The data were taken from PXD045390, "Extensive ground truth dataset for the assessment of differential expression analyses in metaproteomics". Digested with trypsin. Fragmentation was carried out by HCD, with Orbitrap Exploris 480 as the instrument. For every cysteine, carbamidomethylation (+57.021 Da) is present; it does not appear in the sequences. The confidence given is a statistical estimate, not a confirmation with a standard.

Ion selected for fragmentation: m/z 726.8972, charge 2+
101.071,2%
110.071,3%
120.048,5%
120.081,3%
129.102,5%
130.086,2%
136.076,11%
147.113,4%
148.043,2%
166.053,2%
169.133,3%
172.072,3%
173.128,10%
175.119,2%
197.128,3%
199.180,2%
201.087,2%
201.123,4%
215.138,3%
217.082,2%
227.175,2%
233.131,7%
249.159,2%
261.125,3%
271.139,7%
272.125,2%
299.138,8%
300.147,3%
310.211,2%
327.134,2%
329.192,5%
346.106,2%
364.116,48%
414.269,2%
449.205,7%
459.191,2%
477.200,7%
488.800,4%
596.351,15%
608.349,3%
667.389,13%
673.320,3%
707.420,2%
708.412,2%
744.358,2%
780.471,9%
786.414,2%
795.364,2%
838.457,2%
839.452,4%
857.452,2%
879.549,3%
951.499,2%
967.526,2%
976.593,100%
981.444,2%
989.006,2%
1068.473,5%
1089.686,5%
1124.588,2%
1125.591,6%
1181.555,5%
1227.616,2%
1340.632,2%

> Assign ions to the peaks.
169.133 [internal-PV-CO]; 175.119 [y1]; 197.128 [internal-PV]; 217.082 [b2]; 233.131 [internal-M(ox)I-CO]; 261.125 [internal-M(ox)I]; 310.211 [internal-IPV]; 329.192 [y3]; 346.106 [b3-H2O]; 364.116 [b3]; 449.205 [a4]; 459.191 [b4-H2O]; 477.200 [b4]; 488.800 [y10^2+]; 596.351 [y6]; 667.389 [y7]; 673.320 [b6]; 780.471 [y8]; 786.414 [b7]; 857.452 [b8]; 879.549 [y9]; 976.593 [y10]; 1089.686 [y11]; 1124.588 [b11]

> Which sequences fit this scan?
{"SEM(ox)IPVIAPVAPGR": "99%"}

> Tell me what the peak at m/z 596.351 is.
The peak at m/z 596.351 is assigned to y6, which represents the last 6 residues (PVAPGR), charge 1+.